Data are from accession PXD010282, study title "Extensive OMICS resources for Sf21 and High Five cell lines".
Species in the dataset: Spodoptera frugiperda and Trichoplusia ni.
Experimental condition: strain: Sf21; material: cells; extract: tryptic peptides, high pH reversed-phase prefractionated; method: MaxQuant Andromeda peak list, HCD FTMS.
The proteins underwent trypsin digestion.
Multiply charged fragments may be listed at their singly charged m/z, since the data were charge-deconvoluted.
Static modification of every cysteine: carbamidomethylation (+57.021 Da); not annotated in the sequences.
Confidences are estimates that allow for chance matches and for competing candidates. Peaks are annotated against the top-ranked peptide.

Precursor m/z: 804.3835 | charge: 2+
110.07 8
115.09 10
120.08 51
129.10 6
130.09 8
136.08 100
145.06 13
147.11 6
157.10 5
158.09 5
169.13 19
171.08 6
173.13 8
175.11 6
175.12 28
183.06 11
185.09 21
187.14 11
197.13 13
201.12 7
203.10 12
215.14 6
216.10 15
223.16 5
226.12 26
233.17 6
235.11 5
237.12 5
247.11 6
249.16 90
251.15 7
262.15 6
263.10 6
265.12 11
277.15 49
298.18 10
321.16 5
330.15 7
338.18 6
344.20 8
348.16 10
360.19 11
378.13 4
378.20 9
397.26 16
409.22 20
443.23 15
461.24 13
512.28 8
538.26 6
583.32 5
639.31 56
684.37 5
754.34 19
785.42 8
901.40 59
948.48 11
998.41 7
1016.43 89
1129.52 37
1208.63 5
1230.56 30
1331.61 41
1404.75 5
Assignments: [(175.12, "y1 +R"), (338.18, "y2 +Y"), (409.22, "y3 +A"), (538.26, "y4 +E"), (639.31, "y5 +T"), (754.34, "y6 +D"), (901.40, "y7 +F"), (1016.43, "y8 +D"), (1129.52, "y9 +I"), (1230.56, "y10 +T"), (1331.61, "y11 +T"), (277.15, "b2 +LY"), (378.20, "b3 +T"), (158.09, "y1-NH3"), (321.16, "y2-NH3"), (998.41, "y8-H2O"), (360.19, "b3-H2O"), (461.24, "b4-H2O"), (249.16, "a2"), (175.11, "int TT-CO"), (185.09, "int TT-H2O"), (187.14, "int TI-CO"), (197.13, "int TI-H2O"), (203.10, "int TT"), (215.14, "int TI"), (235.11, "int AY"), (237.12, "int YT-CO"), (247.11, "int YT-H2O"), (263.10, "int DF"), (265.12, "int YT"), (378.13, "int DFD"), (120.08, "Imm-F"), (136.08, "Imm-Y")]
Potential peptides: {"LYTTIDFDTEAYR": "almost certain"}
Modifications: none
Molecular formula: C73H106N16O25
Calculated mass: 1606.7515 Da
Mass error: +0.6 ppm
Observed mass: 1606.752 Da
Order taken from the database: L1-Y2